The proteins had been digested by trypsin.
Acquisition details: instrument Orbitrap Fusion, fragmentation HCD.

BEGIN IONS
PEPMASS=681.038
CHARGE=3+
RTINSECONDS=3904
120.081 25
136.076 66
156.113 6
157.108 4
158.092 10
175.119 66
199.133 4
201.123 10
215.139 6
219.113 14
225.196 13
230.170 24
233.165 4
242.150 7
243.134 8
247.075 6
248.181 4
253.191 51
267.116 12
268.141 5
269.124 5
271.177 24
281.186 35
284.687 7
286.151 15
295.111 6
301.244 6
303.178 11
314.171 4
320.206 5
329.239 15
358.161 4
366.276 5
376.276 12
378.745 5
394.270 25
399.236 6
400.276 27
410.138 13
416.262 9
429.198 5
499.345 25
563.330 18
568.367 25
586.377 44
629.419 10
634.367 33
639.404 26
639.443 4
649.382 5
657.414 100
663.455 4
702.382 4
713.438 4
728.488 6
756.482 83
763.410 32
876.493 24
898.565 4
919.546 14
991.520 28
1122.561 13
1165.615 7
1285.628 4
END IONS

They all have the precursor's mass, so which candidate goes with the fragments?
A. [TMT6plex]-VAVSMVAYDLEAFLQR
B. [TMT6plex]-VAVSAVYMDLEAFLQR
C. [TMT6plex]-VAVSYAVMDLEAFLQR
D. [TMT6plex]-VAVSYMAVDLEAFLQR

Option B, [TMT6plex]-VAVSAVYMDLEAFLQR.

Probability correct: 0.99
Assigned peaks: 120.081 imm. F | 136.076 imm. Y | 157.108 y1-18 | 158.092 y1-17 | 175.119 y1 | 215.139 internal LE-28 | 219.113 internal AF | 230.170 whole tag | 242.150 internal LQ | 243.134 internal LE | 247.075 internal MD | 267.116 internal YM-28 | 286.151 y2-17 | 295.111 internal YM | 301.244 a1 | 303.178 y2 | 314.171 internal LEA | 329.239 b1 | 358.161 internal DLE | 399.236 y3-17 | 400.276 b2 | 410.138 internal YMD | 416.262 y3 | 429.198 internal DLEA | 499.345 b3 | 563.330 y4 | 568.367 b4-18 | 586.377 b4 | 629.419 a5 | 634.367 y5 | 639.404 b5-18 | 657.414 b5 | 728.488 a6 | 756.482 b6 | 763.410 y6 | 876.493 y7 | 919.546 b7 | 991.520 y8 | 1122.561 y9 | 1165.615 b9 | 1285.628 y10